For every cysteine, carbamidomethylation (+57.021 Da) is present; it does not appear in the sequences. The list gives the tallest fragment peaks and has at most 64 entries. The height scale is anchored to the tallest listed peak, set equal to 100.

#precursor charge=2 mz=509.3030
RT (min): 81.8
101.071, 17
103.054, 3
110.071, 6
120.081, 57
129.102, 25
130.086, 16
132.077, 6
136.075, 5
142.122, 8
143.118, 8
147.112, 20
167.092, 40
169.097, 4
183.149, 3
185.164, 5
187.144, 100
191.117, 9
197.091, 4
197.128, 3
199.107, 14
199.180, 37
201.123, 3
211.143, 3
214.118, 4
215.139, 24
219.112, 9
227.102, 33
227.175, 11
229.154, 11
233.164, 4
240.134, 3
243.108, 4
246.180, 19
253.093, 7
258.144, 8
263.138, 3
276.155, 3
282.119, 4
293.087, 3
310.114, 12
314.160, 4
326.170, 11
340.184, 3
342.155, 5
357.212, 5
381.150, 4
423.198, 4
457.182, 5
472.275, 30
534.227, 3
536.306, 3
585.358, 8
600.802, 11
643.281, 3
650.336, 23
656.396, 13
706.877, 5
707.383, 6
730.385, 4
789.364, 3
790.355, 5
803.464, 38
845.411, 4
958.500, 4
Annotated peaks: 147.112 (y1 +K), 246.180 (y2 +V), 472.275 (y4 +PE), 585.358 (y5 +L), 656.396 (y6 +A), 803.464 (y7 +F), 215.139 (b2 +TL), 129.102 (y1-H2O), 130.086 (y1-NH3), 229.154 (y2-NH3), 357.212 (y3-H2O), 197.128 (b2-H2O), 187.144 (a2), 183.149 (LP-CO internal), 191.117 (FA-CO internal), 199.107 (PE-CO internal), 211.143 (LP internal), 219.112 (FA internal), 227.102 (PE internal), 326.170 (PEV internal), 340.184 (LPE internal), 120.081 (immonium F)
Best candidate: TLFALPEVK
Confidence: confident
Also possible: n/a
Chemical formula: C49H80N10O13
Precursor mass error: +0.8 ppm
Explained intensity: 59%
Bonds covered: 6 of 8
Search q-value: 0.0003
Residues whose order the peaks leave open: T1-L2, P6-E7

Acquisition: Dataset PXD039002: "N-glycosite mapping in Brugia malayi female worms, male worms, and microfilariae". This one is from Brugia malayi. The sample: material: microfilariae; time: microfilariae; treatment: PNGase F deglycosylation in 18O water; extract: total tryptic peptides (no enrichment). Enzyme used for proteolysis: trypsin. The instrument was Q Exactive, and the fragmentation method was HCD.